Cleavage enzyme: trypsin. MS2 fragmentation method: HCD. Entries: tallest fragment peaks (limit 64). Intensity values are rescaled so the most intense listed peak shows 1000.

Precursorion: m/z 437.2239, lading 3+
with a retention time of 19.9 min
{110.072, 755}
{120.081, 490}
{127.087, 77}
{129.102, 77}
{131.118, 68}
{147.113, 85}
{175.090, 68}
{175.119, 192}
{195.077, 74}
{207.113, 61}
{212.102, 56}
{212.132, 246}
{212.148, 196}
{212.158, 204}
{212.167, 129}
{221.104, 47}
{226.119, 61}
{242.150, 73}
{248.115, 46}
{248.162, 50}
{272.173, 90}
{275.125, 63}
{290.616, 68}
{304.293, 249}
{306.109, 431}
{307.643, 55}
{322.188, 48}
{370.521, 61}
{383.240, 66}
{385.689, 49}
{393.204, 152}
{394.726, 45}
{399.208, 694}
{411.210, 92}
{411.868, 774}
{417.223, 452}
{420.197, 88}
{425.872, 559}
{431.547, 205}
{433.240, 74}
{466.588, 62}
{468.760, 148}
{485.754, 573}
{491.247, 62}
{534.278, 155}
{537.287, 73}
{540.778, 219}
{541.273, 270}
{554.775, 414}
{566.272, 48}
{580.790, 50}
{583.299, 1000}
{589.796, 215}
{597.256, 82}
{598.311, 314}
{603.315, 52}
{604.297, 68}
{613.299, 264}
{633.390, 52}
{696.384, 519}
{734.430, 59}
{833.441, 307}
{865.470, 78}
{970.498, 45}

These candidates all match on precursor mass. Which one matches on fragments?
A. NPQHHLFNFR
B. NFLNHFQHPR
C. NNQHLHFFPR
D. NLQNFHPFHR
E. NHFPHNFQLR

Final answer: A, NPQHHLFNFR. Matches among the b and y ions: 11 for A, 5 for B, 3 for C, 2 for D and 2 for E.

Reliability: 0.99
Identified fragments: 583.299 y4 | 110.072 immonium H | 399.208 y9+++ | 485.754 y7++ | 696.384 y5 | 120.081 immonium F | 417.223 y6++ | 598.311 y9++ | 833.441 y6 | 541.273 y8-NH3++ | 589.796 y9-NH3++ | 431.547 precursor-NH3+++ | 175.119 y1 | 597.256 b5-NH3 | 195.077 b2-NH3 | 275.125 internal HH | 226.119 internal PQ | 212.102 b2 | 307.643 b5++ | 322.188 y2 | 566.272 y4-NH3 | 970.498 y7